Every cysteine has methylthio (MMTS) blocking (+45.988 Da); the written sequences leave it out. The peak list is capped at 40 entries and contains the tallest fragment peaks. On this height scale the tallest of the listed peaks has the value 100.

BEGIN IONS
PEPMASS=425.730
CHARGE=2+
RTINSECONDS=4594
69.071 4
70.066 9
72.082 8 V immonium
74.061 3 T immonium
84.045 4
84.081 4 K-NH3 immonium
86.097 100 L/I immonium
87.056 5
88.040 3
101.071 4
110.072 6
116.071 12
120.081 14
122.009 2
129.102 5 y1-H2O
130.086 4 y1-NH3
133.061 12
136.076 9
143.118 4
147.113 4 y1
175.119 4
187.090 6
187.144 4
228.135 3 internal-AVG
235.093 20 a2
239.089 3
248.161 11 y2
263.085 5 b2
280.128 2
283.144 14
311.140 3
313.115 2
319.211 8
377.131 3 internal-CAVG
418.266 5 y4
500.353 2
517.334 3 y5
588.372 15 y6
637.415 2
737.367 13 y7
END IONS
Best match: ICAVGITK
Chance of being right: 99%
Other candidates: -
Intensity explained: 60% | Bond coverage: 6 of 7 | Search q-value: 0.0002 | Protein's organism: Homo sapiens | Order not fixed by the main ion series: G5-I6

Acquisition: Material from Homo sapiens was analysed. Conditions of this sample: strain: HEK293T; material: cells (anti-FLAG immunoprecipitate); treatment: empty vector control; time: 48 h after transfection; extract: glycine eluate, trypsin digest. Proteolysis: trypsin. The instrument in this experiment was Q Exactive; ions were fragmented by HCD.